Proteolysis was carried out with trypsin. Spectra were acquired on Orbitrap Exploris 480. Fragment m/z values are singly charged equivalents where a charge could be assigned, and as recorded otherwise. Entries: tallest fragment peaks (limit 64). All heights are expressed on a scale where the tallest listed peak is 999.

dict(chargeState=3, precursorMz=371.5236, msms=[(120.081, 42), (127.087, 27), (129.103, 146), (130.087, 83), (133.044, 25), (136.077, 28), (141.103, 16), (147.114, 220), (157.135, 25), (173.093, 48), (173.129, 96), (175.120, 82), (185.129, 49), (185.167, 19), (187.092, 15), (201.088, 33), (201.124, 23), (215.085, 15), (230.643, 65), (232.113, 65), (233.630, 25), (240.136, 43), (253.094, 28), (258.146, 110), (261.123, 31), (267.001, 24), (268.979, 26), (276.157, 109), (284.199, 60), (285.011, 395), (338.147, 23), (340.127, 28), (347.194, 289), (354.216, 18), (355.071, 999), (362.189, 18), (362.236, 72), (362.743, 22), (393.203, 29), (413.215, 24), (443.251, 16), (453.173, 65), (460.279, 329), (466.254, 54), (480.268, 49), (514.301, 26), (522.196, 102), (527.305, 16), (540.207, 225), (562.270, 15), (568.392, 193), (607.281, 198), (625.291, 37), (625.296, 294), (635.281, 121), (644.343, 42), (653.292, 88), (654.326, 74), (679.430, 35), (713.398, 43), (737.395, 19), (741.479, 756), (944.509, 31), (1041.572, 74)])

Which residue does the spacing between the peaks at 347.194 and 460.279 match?
Difference 113.085, in line with leucine or isoleucine (L/I) (residue mass 113.084).

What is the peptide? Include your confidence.
AEHDSILAEK
Probability: 0.99

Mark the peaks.
y1-H2O 129.103 | y1-NH3 130.087 | y1 147.114 | a2 173.093 | b2 201.088 | y4++ 230.643 | y2-H2O 258.146 | y2 276.157 | b3 338.147 | internal HDS 340.127 | y3 347.194 | y4-NH3 443.251 | b4 453.173 | y4 460.279 | b5-H2O 522.196 | b5 540.207 | a6 625.296 | b6-H2O 635.281 | b6 653.292

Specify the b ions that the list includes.
b2, b3, b4, b5 and b6.

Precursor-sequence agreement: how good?
The error is -1.8 ppm, given a calculated m/z of 371.5243.